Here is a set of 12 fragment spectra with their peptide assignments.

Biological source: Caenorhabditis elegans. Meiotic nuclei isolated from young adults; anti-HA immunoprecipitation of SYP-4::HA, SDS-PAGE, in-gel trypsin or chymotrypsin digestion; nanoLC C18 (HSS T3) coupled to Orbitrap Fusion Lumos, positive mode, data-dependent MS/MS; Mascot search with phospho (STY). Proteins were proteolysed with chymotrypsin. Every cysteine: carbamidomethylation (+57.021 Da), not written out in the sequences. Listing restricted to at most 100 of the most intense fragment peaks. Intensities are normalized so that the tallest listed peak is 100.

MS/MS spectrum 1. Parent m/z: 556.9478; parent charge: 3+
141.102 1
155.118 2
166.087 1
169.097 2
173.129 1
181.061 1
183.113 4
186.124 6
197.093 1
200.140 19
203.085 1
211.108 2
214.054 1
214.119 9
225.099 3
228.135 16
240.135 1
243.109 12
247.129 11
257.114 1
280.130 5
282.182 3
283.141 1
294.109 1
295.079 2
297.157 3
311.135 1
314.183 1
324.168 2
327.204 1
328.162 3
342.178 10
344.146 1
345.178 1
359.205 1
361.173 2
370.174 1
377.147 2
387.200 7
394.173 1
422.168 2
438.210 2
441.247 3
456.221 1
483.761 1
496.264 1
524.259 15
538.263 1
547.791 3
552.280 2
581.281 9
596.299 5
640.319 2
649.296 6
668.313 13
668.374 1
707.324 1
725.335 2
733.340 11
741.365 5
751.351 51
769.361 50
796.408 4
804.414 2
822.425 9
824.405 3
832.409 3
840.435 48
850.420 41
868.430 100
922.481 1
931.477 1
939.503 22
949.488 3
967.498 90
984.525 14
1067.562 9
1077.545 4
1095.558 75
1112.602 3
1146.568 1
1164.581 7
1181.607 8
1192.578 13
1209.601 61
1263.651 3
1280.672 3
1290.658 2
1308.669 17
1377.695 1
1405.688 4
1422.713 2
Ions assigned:
247.129,y2 +ID
361.173,y3 +N
387.200,b3 +RTE
524.259,b4 +H
581.281,b5 +G
668.313,b6 +S
769.361,b7 +T
868.430,b8 +V
967.498,b9 +V
1095.558,b10 +Q
1209.601,b11 +N
1308.669,b12 +V
1422.713,b13 +N
344.146,y3-NH3
370.174,b3-NH3
751.351,b7-H2O
850.420,b8-H2O
949.488,b9-H2O
1077.545,b10-H2O
1192.578,b11-NH3
596.299,b11-H2O^2+
1290.658,b12-H2O
1405.688,b13-NH3
359.205,a3
496.264,a4
640.319,a6
741.365,a7
840.435,a8
939.503,a9
1067.562,a10
1181.607,a11
1280.672,a12
186.124,internal-NV-CO
200.140,internal-VQ-CO
214.119,internal-NV
228.135,internal-VQ
243.109,internal-QN
327.204,internal-VVQ
328.162,internal-NVN
342.178,internal-VQN
345.178,internal-GSTV
441.247,internal-VVQN
456.221,internal-QNVN
Proposed peptide: RTEHGSTVVQNVNID
Assignment confidence: almost certain

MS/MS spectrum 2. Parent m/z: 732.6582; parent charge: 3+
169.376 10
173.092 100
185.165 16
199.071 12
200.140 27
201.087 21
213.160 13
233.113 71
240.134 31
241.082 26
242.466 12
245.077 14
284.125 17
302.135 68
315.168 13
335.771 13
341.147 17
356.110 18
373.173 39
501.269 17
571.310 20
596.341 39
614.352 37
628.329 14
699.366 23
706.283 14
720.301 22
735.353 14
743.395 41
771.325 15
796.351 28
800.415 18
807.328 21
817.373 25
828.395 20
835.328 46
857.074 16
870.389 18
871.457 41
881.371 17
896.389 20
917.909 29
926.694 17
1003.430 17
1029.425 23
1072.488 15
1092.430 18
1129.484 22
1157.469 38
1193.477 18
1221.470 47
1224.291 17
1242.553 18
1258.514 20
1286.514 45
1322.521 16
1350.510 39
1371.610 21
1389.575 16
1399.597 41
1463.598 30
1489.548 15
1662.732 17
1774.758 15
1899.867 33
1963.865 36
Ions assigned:
233.113,y2 +VD
881.371,y7
173.092,b2 +TA
302.135,b3 +E
373.173,b4 +A
501.269,b5 +K
614.352,b6 +I
743.395,b7 +E
800.415,b8 +G
871.457,b9 +A
917.909,b17^2+
1963.865,b18 +E
817.373,y7-CH4SO
1389.575,y13-CH4SO
1003.430,y18-H2O^2+
284.125,b3-H2O
596.341,b6-H2O
1899.867,b18-CH4SO
Proposed peptide: TAEAKIEGAEEDASRM(+15.99)EEVD
Assignment confidence: almost certain

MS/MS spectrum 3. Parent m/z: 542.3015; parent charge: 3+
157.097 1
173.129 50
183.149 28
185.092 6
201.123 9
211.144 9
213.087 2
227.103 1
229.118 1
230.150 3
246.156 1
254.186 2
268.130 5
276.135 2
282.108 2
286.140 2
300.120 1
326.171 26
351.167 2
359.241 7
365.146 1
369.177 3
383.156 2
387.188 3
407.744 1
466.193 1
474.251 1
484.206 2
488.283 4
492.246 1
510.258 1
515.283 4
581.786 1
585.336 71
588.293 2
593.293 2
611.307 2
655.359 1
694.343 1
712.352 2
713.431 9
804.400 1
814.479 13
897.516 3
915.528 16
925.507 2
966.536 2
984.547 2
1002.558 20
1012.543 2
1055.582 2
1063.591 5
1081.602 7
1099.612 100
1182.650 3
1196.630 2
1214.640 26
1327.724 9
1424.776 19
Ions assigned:
246.156,y2 +AR
359.241,y3 +L
488.283,y4 +E
585.336,y5 +P
713.431,y6 +K
814.479,y7 +T
407.744,y7^2+
915.528,y8 +T
1002.558,y9 +S
1099.612,y10 +P
1214.640,y11 +D
1327.724,y12 +L
1424.776,y13 +P
201.123,b2 +SI
897.516,y8-H2O
984.547,y9-H2O
1081.602,y10-H2O
1196.630,y11-H2O
655.359,y12-H2O^2+
173.129,a2
157.097,internal-PS-CO
183.149,internal-IP-CO
185.092,internal-PS
211.144,internal-IP
213.087,internal-DP
227.103,internal-PE
229.118,internal-LD
230.150,internal-TK
268.130,internal-PST-H2O
282.108,internal-DPS-H2O
286.140,internal-PST
300.120,internal-DPS
326.171,internal-PLD
387.188,internal-PSTT
510.258,internal-PLDPS
515.283,internal-PSTTK
611.307,internal-PLDPST
Proposed peptide: SIPLDPSTTKPELAR
Assignment confidence: almost certain

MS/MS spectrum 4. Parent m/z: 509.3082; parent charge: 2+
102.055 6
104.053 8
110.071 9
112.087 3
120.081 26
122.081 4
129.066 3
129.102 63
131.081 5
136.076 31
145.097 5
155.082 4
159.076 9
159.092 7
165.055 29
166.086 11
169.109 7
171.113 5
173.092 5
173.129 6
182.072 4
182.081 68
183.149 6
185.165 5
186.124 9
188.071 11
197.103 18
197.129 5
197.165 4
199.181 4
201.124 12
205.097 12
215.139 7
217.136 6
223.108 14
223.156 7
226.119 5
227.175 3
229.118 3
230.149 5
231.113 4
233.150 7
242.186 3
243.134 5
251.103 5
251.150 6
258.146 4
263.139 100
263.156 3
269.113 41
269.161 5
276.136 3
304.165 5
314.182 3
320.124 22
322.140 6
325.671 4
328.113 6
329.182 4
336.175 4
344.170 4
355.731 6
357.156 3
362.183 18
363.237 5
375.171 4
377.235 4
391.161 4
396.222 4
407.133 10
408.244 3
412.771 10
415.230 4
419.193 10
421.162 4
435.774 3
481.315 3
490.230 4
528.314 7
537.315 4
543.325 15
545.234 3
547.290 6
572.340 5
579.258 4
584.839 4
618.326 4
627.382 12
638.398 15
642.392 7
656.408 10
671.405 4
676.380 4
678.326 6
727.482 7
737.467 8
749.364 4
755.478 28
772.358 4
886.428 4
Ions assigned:
166.086,y1 +F
263.139,y2 +P
186.124,b2 +KG
314.182,b3 +Q
415.230,b4 +T
543.325,b5 +K
656.408,b6 +I
755.478,b7 +V
638.398,b6-H2O
737.467,b7-H2O
727.482,a7
120.081,Imm-F
Proposed peptide: KGQTKIVPF
Assignment confidence: almost certain

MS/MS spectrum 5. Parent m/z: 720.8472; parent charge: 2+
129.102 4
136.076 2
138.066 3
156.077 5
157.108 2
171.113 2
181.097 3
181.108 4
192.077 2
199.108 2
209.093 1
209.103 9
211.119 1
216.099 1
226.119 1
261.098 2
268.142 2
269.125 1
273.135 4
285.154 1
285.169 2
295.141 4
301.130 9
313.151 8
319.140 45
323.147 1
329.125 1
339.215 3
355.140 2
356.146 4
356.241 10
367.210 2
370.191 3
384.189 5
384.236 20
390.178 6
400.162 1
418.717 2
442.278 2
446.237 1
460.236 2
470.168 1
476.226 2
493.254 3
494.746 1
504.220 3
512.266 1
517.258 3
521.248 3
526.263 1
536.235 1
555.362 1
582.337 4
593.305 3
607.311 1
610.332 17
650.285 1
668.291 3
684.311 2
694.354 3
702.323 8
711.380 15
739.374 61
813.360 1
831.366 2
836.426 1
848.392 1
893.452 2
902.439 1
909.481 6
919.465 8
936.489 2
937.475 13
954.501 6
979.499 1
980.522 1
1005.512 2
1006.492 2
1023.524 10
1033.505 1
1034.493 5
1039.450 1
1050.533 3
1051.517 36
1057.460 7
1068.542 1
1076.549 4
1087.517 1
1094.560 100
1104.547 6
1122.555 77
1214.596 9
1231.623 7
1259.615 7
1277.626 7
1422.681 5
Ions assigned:
319.140,y2 +HY
390.178,y3 +A
504.220,y4 +N
702.323,y6 +PT
831.366,y7 +E
1057.460,y9 +PE
285.169,b3 +RAG
384.236,b4 +V
610.332,b6 +PE
739.374,b7 +E
370.191,b7^2+
836.426,b8 +P
418.717,b8^2+
937.475,b9 +T
1051.517,b10 +N
526.263,b10^2+
1122.555,b11 +A
1259.615,b12 +H
301.130,y2-H2O
684.311,y6-H2O
813.360,y7-H2O
1039.450,y9-H2O
211.119,b2-NH3
268.142,b3-NH3
367.210,b4-NH3
593.305,b6-NH3
919.465,b9-H2O
460.236,b9-H2O^2+
1033.505,b10-H2O
1034.493,b10-NH3
517.258,b10-H2O^2+
1104.547,b11-H2O
356.241,a4
582.337,a6
711.380,a7
909.481,a9
1023.524,a10
1094.560,a11
1231.623,a12
171.113,internal-PT-CO
181.097,internal-PT-H2O
181.108,internal-AH-CO
199.108,internal-PT
209.103,internal-AH
216.099,internal-TN
295.141,internal-PTN-H2O
313.151,internal-PTN
323.147,internal-NAH
356.146,internal-PEE
384.189,internal-PTNA
521.248,internal-PTNAH
668.291,internal-PEEPTN
136.076,Imm-Y
Proposed peptide: RAGVPEEPTNAHY
Assignment confidence: almost certain

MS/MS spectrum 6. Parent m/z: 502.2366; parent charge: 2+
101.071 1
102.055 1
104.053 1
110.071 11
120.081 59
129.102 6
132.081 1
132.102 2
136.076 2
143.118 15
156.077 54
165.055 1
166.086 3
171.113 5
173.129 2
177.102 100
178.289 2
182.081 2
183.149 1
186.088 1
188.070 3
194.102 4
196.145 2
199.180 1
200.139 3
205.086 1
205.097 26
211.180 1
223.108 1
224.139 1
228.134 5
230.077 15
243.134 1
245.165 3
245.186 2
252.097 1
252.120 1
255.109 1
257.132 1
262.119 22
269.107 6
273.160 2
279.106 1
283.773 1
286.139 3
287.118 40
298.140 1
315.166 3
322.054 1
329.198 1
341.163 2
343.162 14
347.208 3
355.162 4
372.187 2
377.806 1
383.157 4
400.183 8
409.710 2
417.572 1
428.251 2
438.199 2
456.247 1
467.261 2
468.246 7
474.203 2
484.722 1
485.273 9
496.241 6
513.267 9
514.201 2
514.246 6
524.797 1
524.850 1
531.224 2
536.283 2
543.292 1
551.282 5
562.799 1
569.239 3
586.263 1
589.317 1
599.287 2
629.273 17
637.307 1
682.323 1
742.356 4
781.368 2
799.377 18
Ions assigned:
156.077,y1 +H
287.118,y2 +M
514.246,y4 +NI
629.273,y5 +D
742.356,y6 +L
799.377,y7 +G
205.097,b2 +GF
262.119,b3 +G
269.107,y2-H2O
781.368,y7-H2O
586.263,b6-H2O
177.102,a2
143.118,internal-GL-CO
171.113,internal-GL
200.139,internal-NI-CO
228.134,internal-NI
230.077,internal-DN
286.139,internal-GLD
343.162,internal-LDN
400.183,internal-GLDN
456.247,internal-LDNI
474.203,internal-DNIM
104.053,Imm-M
110.071,Imm-H
120.081,Imm-F
Proposed peptide: GFGLDNIMH
Assignment confidence: almost certain

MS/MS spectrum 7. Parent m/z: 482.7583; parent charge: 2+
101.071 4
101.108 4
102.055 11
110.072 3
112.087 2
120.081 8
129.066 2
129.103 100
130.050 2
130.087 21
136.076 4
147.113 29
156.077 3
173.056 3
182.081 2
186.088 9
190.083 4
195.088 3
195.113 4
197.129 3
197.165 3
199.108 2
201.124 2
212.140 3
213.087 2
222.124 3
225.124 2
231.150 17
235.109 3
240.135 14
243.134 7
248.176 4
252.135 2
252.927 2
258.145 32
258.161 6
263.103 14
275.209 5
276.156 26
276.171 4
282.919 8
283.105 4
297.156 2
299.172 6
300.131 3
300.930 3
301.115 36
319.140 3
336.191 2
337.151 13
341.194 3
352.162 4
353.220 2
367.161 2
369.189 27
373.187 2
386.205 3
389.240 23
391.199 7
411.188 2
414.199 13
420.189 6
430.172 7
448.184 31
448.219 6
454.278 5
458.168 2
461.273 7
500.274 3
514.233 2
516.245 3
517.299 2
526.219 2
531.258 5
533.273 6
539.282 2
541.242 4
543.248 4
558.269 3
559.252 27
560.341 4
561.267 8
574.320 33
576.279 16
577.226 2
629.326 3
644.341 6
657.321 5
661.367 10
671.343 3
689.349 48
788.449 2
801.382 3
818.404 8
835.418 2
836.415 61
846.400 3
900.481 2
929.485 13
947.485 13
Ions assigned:
147.113,y1 +K
276.156,y2 +E
389.240,y3 +I
517.299,y4 +Q
574.320,y5 +G
836.415,y7 +FD
276.171,b2 +KF
391.199,b3 +D
448.219,b4 +G
576.279,b5 +Q
818.404,b7 +IE
129.103,y1-H2O
130.087,y1-NH3
258.145,y2-H2O
500.274,y4-NH3
258.161,b2-H2O
373.187,b3-H2O
558.269,b5-H2O
559.252,b5-NH3
801.382,b7-NH3
101.108,a1
248.176,a2
173.056,internal-DG
186.088,internal-GQ
225.124,internal-IE-H2O
235.109,internal-FD-CO
243.134,internal-IE
263.103,internal-FD
299.172,internal-GQI
301.115,internal-DGQ
414.199,internal-DGQI
448.184,internal-FDGQ
101.071,Imm-Q
102.055,Imm-E
120.081,Imm-F
Proposed peptide: KFDGQIEK
Assignment confidence: almost certain

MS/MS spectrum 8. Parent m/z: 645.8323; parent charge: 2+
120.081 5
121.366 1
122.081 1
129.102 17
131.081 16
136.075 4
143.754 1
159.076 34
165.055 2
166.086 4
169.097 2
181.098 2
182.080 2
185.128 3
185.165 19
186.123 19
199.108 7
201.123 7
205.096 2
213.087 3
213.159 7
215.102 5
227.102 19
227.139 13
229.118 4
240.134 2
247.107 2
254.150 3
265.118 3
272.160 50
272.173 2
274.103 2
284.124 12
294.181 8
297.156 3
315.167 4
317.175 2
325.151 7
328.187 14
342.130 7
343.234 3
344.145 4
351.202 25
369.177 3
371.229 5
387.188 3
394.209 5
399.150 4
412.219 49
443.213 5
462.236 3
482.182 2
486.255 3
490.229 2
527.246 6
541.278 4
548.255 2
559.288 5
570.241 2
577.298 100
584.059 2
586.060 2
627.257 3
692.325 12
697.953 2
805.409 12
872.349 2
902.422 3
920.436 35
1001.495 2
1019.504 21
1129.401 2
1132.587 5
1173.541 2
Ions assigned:
166.086,y1 +F
294.181,y2 +K
351.202,y3 +G
577.298,y5 +PE
692.325,y6 +D
805.409,y7 +L
920.436,y8 +D
1019.504,y9 +V
1132.587,y10 +L
159.076,b2 +SA
272.160,b3 +L
371.229,b4 +V
486.255,b5 +D
462.236,y4-H2O
559.288,y5-H2O
902.422,y8-H2O
1001.495,y9-H2O
254.150,b3-H2O
131.081,a2
343.234,a4
185.128,internal-AL
185.165,internal-LV-CO
186.123,internal-GK
199.108,internal-PE-CO
201.123,internal-DL-CO
213.087,internal-DP
213.159,internal-LV
215.102,internal-VD
227.102,internal-PE
229.118,internal-DL
284.124,internal-PEG
297.156,internal-EGK-H2O
315.167,internal-EGK
328.187,internal-LVD
342.130,internal-DPE
344.145,internal-DLD
399.150,internal-DPEG
412.219,internal-PEGK
443.213,internal-VDLD
120.081,Imm-F
Proposed peptide: SALVDLDPEGKF
Assignment confidence: almost certain

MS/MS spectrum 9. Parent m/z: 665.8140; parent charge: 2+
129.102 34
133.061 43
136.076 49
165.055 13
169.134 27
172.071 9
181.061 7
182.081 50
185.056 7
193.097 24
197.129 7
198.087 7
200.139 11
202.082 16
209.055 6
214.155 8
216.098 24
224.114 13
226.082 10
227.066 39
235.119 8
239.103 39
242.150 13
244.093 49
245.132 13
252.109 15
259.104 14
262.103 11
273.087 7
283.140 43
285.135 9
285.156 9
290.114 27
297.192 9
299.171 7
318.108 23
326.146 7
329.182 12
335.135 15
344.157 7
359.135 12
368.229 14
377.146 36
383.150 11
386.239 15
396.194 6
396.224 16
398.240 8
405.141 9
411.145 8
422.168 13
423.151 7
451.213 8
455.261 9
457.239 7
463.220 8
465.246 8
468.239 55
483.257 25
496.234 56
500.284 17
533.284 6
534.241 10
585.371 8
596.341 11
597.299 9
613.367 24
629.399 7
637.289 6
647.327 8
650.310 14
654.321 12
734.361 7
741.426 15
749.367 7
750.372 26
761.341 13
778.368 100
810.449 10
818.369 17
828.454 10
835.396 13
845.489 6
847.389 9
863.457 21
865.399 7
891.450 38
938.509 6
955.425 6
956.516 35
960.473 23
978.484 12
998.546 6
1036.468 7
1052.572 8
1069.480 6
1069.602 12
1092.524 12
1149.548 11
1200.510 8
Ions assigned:
182.081,y1 +Y
239.103,y2 +G
835.396,y8
245.132,b2 +IM
496.234,b4 +NH
650.310,b6 +PG
778.368,b7 +Q
891.450,b8 +I
978.484,b9 +S
1092.524,b10 +N
1149.548,b11 +G
335.135,y3-H2O
422.168,y4-H2O
423.151,y4-NH3
818.369,y8-NH3
955.425,y9-NH3
1069.480,y10-NH3
1200.510,y11-NH3
761.341,b7-NH3
960.473,b9-H2O
468.239,a4
750.372,a7
863.457,a8
259.104,internal-SNG
283.140,internal-PGQ
299.171,internal-GQI
329.182,internal-QIS
383.150,internal-MNH
396.224,internal-PGQI
483.257,internal-PGQIS
597.299,internal-PGQISN
136.076,Imm-Y
Proposed peptide: IMNHPGQISNGY
Assignment confidence: almost certain

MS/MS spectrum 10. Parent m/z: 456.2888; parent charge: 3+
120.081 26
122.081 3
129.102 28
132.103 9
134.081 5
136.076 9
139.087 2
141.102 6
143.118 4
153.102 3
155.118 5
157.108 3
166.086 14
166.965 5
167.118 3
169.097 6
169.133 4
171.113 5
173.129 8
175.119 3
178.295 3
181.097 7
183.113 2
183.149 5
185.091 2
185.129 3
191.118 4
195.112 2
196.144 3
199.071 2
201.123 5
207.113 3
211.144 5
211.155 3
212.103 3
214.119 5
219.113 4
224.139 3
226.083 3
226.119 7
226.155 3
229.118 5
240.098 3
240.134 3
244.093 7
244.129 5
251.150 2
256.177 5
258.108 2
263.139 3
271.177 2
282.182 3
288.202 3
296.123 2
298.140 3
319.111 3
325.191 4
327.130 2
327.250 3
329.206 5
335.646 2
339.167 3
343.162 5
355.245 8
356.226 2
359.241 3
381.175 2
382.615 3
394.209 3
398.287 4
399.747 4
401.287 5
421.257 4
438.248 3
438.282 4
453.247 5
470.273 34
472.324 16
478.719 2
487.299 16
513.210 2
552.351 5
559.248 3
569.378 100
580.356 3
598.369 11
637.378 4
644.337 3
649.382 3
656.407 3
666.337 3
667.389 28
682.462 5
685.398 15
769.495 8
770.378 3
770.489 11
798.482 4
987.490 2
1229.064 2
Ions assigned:
132.103,y1 +L
288.202,y2 +R
401.287,y3 +L
472.324,y4 +A
569.378,y5 +P
682.462,y6 +L
769.495,y7 +S
256.177,b2 +RV
355.245,b3 +V
470.273,b4 +D
598.369,b5 +K
685.398,b6 +S
798.482,b7 +L
399.747,b7^2+
271.177,y2-NH3
552.351,y5-NH3
120.081,b2-NH3^2+
453.247,b4-NH3
580.356,b5-H2O
667.389,b6-H2O
327.250,a3
770.489,a7
141.102,internal-PA-CO
169.097,internal-PA
173.129,internal-SL-CO
183.113,internal-SL-H2O
183.149,internal-LP-CO
185.129,internal-AL
201.123,internal-SL
211.144,internal-LP
244.129,internal-DK
282.182,internal-LPA
438.282,internal-PALR
Proposed peptide: RVVDKSLPALRL
Assignment confidence: almost certain

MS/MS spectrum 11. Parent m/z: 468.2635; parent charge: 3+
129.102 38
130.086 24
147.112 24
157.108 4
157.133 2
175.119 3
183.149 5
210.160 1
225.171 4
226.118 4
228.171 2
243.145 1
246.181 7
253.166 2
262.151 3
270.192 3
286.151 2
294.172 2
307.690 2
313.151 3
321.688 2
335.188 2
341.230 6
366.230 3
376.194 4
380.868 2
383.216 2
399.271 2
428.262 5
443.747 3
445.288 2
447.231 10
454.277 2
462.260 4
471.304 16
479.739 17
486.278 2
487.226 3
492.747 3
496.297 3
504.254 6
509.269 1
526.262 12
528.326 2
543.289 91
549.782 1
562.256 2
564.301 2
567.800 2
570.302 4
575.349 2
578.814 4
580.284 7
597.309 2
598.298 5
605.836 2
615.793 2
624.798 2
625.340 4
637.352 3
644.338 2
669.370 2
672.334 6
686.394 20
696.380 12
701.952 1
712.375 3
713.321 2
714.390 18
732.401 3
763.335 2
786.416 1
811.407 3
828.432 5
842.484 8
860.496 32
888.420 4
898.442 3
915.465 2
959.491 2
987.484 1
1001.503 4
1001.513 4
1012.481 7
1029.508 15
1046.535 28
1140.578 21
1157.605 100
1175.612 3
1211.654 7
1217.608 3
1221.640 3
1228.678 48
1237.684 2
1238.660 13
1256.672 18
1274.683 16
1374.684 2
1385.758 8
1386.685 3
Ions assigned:
147.112,y1 +K
246.181,y2 +V
575.349,y5 +SNK
366.230,y6^2+ +R
860.496,y7 +E
270.192,b2 +RL
341.230,b3 +A
428.262,b4 +S
543.289,b5 +D
672.334,b6 +E
828.432,b7 +R
915.465,b8 +S
1029.508,b9 +N
1157.605,b10 +K
1256.672,b11 +V
129.102,y1-H2O
130.086,y1-NH3
228.171,y2-H2O
842.484,y7-H2O
253.166,b2-NH3
526.262,b5-NH3
811.407,b7-NH3
898.442,b8-NH3
1012.481,b9-NH3
1140.578,b10-NH3
570.302,b10-H2O^2+
1238.660,b11-H2O
644.338,a6
1001.513,a9
1228.678,a11
462.260,precursor-H2O^3+
243.145,internal-NK
286.151,internal-ER
486.278,internal-RSNK
487.226,internal-ERSN
Proposed peptide: RLASDERSNKVK
Assignment confidence: almost certain

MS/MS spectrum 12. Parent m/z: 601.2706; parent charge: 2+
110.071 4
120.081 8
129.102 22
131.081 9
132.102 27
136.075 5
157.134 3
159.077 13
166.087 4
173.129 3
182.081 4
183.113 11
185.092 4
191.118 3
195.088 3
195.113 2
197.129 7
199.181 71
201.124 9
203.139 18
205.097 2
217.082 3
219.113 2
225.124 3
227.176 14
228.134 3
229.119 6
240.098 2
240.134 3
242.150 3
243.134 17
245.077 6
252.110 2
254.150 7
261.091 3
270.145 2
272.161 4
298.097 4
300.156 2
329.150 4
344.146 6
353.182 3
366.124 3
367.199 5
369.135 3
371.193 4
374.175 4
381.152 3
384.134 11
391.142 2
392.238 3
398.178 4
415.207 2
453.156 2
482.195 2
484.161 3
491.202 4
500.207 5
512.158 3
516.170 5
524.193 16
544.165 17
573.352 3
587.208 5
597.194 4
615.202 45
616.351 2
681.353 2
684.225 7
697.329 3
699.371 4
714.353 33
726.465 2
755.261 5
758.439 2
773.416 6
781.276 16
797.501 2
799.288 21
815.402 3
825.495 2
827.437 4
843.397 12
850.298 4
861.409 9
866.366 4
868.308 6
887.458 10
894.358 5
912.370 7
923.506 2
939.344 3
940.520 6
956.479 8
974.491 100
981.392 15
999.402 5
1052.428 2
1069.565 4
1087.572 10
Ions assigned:
132.102,y1 +L
203.139,y2 +A
384.134,b3 +MDH
544.165,b4 +C
615.202,b5 +A
799.288,b7 +PS
912.370,b8 +L
999.402,b9 +S
500.207,b9^2+
272.161,y3-H2O
366.124,b3-H2O
597.194,b5-H2O
781.276,b7-H2O
391.142,b7-H2O^2+
894.358,b8-H2O
981.392,b9-H2O
491.202,b9-H2O^2+
1052.428,b10-H2O
516.170,a4
587.208,a5
369.135,internal-HCA
484.161,internal-DHCA
110.071,Imm-H
Proposed peptide: MDHCAPSLSAL
Assignment confidence: almost certain